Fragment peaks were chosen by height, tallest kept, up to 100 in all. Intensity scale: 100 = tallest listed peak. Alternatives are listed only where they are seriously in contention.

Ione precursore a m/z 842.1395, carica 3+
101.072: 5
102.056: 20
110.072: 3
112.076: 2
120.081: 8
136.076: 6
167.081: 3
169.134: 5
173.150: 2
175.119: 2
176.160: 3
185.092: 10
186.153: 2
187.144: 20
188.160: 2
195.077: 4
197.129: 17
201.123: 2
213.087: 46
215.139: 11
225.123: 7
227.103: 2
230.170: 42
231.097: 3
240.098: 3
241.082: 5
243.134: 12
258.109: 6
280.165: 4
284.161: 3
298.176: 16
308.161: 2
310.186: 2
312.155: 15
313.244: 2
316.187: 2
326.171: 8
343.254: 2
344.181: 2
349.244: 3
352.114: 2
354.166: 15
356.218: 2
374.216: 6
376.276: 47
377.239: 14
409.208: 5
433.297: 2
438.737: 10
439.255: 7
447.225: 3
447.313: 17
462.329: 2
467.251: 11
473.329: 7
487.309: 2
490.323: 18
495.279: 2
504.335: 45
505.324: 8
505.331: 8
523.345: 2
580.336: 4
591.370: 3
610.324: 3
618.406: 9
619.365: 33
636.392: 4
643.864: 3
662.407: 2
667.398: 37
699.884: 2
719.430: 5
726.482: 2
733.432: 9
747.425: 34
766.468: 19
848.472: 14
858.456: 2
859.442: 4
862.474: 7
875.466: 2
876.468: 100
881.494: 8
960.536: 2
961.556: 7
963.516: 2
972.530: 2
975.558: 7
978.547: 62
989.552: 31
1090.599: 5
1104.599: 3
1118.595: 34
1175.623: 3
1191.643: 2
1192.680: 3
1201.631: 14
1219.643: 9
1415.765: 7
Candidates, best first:
  [TMT6plex]-FLEQELETITIPDVYGAK[TMT6plex] [99%]
Formula: C111[13C]8H188N22[15N]2O35
Theoretical neutral mass: 2523.3878 Da
Explained intensity: 81%
Bonds covered: 16 of 17
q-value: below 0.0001
Protein: Phospholipid transfer protein (Pltp, P55065)
Location: 41-58
Organism: Mus musculus
Precursor neutral mass: 2523.397 Da
Peaks accounted for: 101.07 = immonium Q; 102.06 = immonium E; 120.08 = immonium F; 136.08 = immonium Y; 185.09 = int. PD-CO; 187.14 = int. TI-CO; 197.13 = int. TI-H2O; 213.09 = int. PD; 215.14 = int. TI; 225.12 = int. LE-H2O; 230.17 = cleaved tag; 231.10 = int. ET; 240.10 = int. EQ-H2O; 243.13 = int. LE; 258.11 = int. EQ; 298.18 = int. TIT-H2O; 312.16 = int. PDV; 316.19 = int. TIT; 326.17 = int. IPD; 344.18 = int. LET; 349.24 = a1; 376.28 = y1; 377.24 = b1; 447.31 = y2; 462.33 = a2; 487.31 = y3-NH3; 490.32 = b2; 504.34 = y3; 591.37 = a3; 619.37 = b3; 667.40 = y4; 719.43 = a4; 747.43 = b4; 766.47 = y5; 848.47 = a5; 858.46 = b5-H2O; 859.44 = b5-NH3; 876.47 = b5; 881.49 = y6; 960.54 = y7-H2O; 961.56 = a6; 972.53 = b6-NH3; 978.55 = y7; 989.55 = b6; 1090.60 = a7; 1118.60 = b7; 1191.64 = a8; 1192.68 = y9; 1201.63 = b8-H2O; 1219.64 = b8; 1415.77 = b10-H2O

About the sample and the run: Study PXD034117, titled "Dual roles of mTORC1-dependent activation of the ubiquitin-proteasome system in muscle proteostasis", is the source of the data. Material from Mus musculus was analysed. The sample: material: skeletal muscle. The sample was digested using trypsin. Data were collected on Q Exactive HF.